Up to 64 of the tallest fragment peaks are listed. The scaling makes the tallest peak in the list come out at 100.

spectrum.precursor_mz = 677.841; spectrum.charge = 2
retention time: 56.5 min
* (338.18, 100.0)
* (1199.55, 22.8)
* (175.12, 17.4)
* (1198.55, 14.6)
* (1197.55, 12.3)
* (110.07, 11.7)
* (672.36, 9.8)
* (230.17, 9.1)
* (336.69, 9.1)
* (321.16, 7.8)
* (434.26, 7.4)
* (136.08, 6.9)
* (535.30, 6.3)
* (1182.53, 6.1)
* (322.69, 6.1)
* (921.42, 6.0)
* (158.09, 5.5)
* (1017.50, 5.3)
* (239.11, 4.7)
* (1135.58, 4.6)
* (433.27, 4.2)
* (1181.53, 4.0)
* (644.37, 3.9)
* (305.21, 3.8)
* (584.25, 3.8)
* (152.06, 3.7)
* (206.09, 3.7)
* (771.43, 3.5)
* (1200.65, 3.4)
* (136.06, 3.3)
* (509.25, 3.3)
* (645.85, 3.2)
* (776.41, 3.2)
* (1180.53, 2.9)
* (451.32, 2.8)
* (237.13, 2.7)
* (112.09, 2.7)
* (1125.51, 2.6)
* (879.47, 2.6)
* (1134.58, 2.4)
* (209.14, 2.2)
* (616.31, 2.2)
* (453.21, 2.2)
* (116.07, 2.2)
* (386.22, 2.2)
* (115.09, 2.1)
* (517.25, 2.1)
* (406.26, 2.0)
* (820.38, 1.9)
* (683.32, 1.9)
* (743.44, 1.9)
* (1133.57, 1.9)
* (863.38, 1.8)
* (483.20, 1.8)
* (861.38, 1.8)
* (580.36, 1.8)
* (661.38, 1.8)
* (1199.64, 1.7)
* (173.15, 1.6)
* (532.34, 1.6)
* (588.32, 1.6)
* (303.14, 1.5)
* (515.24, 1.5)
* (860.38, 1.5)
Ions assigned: {"175.12": "y1 +R", "338.18": "y2 +Y", "453.21": "y3 +D", "584.25": "y4 +M", "683.32": "y5 +V", "820.38": "y6 +H", "921.42": "y7 +T", "434.26": "b1 +[TMTpro]-E", "535.30": "b2 +T", "672.36": "b3 +H", "771.43": "b4 +V", "386.22": "b4++", "1017.50": "b6 +MD", "509.25": "b6++", "158.09": "y1-NH3", "321.16": "y2-NH3", "406.26": "a1", "644.37": "a3", "743.44": "a4", "209.14": "internal HV-CO", "237.13": "internal HV", "239.11": "internal TH", "483.20": "internal HVMD", "110.07": "Imm-H", "112.09": "Imm-R-NH3", "136.08": "Imm-Y", "305.21": "whole tag"}
Likeliest peptide: [TMTpro]-ETHVMDYR
P(correct): 0.99
Modifications: a TMTpro tag on the N-terminus; Chemical formula: C52[13C]7H92N14[15N]2O18S; Theoretical neutral mass: 1353.6672 Da; Source protein: Proteasome activator complex subunit 2 (PSME2, Q9UL46); Protein's organism: Homo sapiens; Measured neutral mass: 1353.667 Da

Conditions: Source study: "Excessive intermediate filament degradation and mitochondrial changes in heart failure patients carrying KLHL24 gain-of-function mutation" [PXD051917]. The specimen is from Homo sapiens. The digestion used trypsin. The spectra come from Orbitrap Exploris 480, and fragmentation was by HCD.